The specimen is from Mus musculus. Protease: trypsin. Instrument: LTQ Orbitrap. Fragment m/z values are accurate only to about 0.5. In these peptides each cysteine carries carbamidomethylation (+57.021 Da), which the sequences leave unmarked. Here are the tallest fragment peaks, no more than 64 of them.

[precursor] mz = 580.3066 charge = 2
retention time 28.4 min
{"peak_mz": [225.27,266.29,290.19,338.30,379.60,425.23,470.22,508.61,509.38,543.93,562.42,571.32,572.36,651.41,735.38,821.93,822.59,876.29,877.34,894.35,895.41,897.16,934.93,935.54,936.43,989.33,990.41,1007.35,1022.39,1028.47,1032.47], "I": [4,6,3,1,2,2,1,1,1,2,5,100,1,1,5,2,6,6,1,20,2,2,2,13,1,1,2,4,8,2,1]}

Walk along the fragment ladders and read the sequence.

From precursor m/z 580.3066 and charge 2+, the neutral mass comes to 1158.599 Da.

Reading the y ions from the C-terminus, with water plus a proton (19.018) as the start:
y2 266.29: +247.27 = perhaps C(+57.02) + S (order unknown)
y? 735.38: +469.09 = an unassigned stretch
y? 822.59: +87.21 = S
y? 935.54: +112.95 = L/I
y? 1022.39: +86.85 = S
Going from the last y ion to the whole peptide (MH+): 137.22 = H

b ladder from the N-terminus, baseline proton = 1.007:
b2 225.27: +224.26 = perhaps H + S (order unknown)
b? 894.35: +669.08 = an unassigned stretch
b? 1007.35: +113.00 = L/I
From the final b ion to the full peptide (MH+, water subtracted): 134.25 = an unassigned stretch

From these steps alone: HSLS[469.09]L[134.25]. Leu and Ile weigh the same, so both are written L.

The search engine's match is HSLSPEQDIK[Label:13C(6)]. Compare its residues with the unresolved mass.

Gap 469.09 -> PEQD (469.181)
Gap 134.25 -> K[Label:13C(6)] (134.115)
The whole peptide comes to 1158.598 Da, against 1158.599 measured.

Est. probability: 99%
Fragment annotation: 266.29 [y2+] | 735.38 [y6+] | 822.59 [y7+] | 935.54 [y8+] | 1022.39 [y9+] | 225.27 [b2+] | 894.35 [b8+] | 1007.35 [b9+] | 876.29 [b8-H2O+] | 571.32 [prec-H2O++] | 895.41 [b8+ 13C] | 936.43 [y8+ 13C]